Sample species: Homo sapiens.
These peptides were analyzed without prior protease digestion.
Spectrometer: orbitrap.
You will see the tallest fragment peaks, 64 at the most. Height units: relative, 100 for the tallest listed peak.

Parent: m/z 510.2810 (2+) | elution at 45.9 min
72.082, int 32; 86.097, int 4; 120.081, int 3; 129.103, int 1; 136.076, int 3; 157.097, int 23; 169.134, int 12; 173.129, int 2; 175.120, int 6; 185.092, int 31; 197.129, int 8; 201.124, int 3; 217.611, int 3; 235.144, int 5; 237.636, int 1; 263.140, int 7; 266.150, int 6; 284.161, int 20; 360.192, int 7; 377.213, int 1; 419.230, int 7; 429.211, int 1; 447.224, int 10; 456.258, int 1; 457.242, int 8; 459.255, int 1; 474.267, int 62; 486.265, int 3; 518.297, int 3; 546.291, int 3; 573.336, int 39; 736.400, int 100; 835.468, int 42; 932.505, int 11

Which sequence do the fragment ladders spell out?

The 2+ precursor ion, m/z 510.2810, has neutral mass 1018.547 Da.

y series, C-terminal end first, starting from the mass of water plus a proton (19.018):
y1 175.120: +156.102 = R
y3 377.213: +202.093 = a gap consistent with A + M, or C + V, or T + T
y4 474.267: +97.054 = P
y5 573.336: +99.069 = V
y6 736.400: +163.064 = Y
y7 835.468: +99.068 = V
What is left from the last y ion to MH+: 184.09 = a gap consistent with P + S

b ladder, read from the N-terminal end, beginning with a proton (1.007):
b2 185.092: +184.085 = a gap consistent with P + S
b3 284.161: +99.069 = V
b4 447.224: +163.063 = Y
b5 546.291: +99.067 = V

From these steps alone: {184.085}VYVP{202.093}R.

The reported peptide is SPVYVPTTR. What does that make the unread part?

The gap of 184.085 is SP, calculated 184.085.
The gap of 202.093 is TT, calculated 202.095.
Calculated mass 1018.545 Da; observed 1018.547 Da.

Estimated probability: 99%
Peak identities:
y1: 175.12
y3: 377.21
y4: 474.27
y4++: 237.64
y5: 573.34
y6: 736.40
y7: 835.47
b2: 185.09
b3: 284.16
b4: 447.22
b5: 546.29
y3-NH3: 360.19
y4-H2O: 456.26
y4-NH3: 457.24
b3-H2O: 266.15
b4-H2O: 429.21
a2: 157.10
a4: 419.23
a5: 518.30
internal-PV-CO: 169.13
internal-PV: 197.13
internal-VY-CO: 235.14
internal-VY: 263.14
immonium V: 72.08
immonium Y: 136.08